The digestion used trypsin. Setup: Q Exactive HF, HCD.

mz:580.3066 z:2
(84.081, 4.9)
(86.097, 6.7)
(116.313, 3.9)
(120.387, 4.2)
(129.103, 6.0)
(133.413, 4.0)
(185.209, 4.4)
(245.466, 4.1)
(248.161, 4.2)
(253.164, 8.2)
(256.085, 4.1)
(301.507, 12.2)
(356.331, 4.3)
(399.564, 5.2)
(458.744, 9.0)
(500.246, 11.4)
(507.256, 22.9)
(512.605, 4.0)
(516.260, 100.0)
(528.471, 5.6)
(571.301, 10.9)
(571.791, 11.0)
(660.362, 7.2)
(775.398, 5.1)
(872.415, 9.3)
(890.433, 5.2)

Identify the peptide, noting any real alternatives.
IRDDIERDK
P(correct): 0.98

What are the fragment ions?
| m/z | ion |
|---|---|
| 84.081 | imm(K-NH3) |
| 86.097 | imm(L/I) |
| 129.103 | y_1-H2O |
| 253.164 | b_2-NH3 |
| 500.246 | b_4 |
| 507.256 | b_8^2 |
| 571.301 | prec-H2O^2 |
| 571.791 | prec-NH3^2 |
| 660.362 | y_5 |
| 775.398 | y_6 |
| 872.415 | y_7-H2O |
| 890.433 | y_7 |